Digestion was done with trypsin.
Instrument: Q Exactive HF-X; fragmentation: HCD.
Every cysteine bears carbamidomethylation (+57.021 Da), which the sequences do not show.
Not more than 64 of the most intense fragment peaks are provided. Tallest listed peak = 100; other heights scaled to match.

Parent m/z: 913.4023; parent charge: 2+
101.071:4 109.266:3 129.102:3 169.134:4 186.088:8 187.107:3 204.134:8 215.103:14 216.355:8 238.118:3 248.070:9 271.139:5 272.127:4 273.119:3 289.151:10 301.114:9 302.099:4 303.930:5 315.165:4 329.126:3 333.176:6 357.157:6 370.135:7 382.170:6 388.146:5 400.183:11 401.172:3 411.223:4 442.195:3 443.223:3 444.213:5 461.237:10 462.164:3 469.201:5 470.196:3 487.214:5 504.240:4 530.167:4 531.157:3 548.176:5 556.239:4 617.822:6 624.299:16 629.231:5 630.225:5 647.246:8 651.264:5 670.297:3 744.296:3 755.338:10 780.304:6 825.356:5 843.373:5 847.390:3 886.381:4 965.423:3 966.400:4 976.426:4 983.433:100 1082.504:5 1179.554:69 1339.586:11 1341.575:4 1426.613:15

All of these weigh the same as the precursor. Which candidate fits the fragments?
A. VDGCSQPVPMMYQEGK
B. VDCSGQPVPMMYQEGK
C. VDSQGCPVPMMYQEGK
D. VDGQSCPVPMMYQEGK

The answer is D.

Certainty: 0.99
Matched peaks:
983.433 → y8
1179.554 → y10
624.299 → y5
1426.613 → y12
215.103 → b2
400.183 → b4
1339.586 → y11
755.338 → y6
461.237 → y4
301.114 → internal-DGQ
248.070 → internal-SC
204.134 → y2
186.088 → internal-GQ
647.246 → b6
780.304 → internal-PMMYQE
333.176 → y3
357.157 → internal-CPV
382.170 → b4-H2O
843.373 → b8
825.356 → b8-H2O
388.146 → internal-DGQS
487.214 → b5
469.201 → b5-H2O
630.225 → b6-NH3
444.213 → y4-NH3
629.231 → b6-H2O
651.264 → internal-PMMYQ
1082.504 → y9
966.400 → y8-NH3
886.381 → y7
315.165 → y3-H2O
101.071 → Q immonium
272.127 → b3
670.297 → y11++
273.119 → internal-GQS
187.107 → a2
129.102 → y1-H2O
443.223 → y4-H2O
744.296 → b7
965.423 → y8-H2O